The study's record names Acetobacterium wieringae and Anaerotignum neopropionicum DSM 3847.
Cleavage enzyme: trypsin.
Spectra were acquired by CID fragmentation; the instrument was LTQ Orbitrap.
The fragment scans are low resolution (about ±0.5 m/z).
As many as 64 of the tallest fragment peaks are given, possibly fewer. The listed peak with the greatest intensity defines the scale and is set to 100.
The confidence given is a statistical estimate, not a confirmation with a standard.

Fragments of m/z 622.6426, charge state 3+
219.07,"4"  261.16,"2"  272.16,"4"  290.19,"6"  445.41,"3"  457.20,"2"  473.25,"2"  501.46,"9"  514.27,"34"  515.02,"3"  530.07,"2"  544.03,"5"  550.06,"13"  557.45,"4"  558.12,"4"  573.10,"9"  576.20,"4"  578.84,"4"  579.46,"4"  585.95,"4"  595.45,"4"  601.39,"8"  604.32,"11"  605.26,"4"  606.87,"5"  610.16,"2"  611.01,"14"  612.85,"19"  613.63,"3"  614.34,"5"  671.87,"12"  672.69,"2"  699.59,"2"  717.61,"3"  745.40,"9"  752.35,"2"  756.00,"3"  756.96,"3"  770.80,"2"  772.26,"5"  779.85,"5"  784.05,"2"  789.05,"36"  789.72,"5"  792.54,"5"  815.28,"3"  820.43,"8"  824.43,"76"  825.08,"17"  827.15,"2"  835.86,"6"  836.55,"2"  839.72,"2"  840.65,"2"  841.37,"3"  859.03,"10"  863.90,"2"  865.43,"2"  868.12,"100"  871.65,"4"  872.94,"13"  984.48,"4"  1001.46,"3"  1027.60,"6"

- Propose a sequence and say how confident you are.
  1) MSASM[+15.9949]DLIGQVLGKEDR: 99%

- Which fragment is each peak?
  {"219.07": "b2", "501.46": "y9++", "550.06": "y15+++", "573.10": "y16-H2O+++", "604.32": "y5", "605.26": "y5 M+1", "671.87": "y12++", "745.40": "y13++", "752.35": "b7", "789.05": "y14++ or b15++", "824.43": "y15++", "859.03": "y16-H2O++", "865.43": "b8", "868.12": "y16++", "1001.46": "y9"}

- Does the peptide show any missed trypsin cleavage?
  1 in total, after K14.

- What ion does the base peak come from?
  The ion y16++ accounts for m/z 868.12: the last 16 residues (SASMDLIGQVLGKEDR), charge 2+.

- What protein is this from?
  Iron-dicitrate transporter substrate-binding subunit (ACWI_31950, A0A1F2PDJ9, Acetobacterium wieringae), residues 164 to 180 (not unique: other genes encoding it, 2).